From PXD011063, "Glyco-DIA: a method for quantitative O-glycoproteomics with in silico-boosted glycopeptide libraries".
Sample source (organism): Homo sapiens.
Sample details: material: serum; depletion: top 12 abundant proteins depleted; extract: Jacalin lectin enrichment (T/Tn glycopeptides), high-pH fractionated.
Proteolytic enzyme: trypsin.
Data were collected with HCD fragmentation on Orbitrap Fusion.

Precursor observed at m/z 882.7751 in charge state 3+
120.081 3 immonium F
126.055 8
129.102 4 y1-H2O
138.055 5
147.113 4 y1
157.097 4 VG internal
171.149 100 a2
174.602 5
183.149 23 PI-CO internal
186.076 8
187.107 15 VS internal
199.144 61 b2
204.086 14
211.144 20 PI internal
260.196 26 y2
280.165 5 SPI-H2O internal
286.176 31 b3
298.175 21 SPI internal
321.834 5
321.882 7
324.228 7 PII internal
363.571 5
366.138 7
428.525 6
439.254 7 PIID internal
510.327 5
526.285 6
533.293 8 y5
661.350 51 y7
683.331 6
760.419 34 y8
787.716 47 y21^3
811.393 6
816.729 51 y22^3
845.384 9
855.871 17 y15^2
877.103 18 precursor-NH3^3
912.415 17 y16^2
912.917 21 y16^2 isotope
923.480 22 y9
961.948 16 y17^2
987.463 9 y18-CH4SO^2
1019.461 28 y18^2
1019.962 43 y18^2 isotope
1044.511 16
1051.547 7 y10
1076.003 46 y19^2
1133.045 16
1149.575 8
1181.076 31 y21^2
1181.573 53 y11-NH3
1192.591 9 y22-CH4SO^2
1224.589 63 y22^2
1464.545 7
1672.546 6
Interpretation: VVSPIIDVINM[Oxidation]DNFQYVGASADLK plus a sodium ion in place of a proton (+21.982 Da), site not determined
How sure: highly likely
Competing matches: none
Protein match: Polypeptide N-acetylgalactosaminyltransferase 2 (GALNT2, Q10471)
Protein positions: 248-271
Protein's organism: Homo sapiens
Precursor neutral mass: 2645.303 Da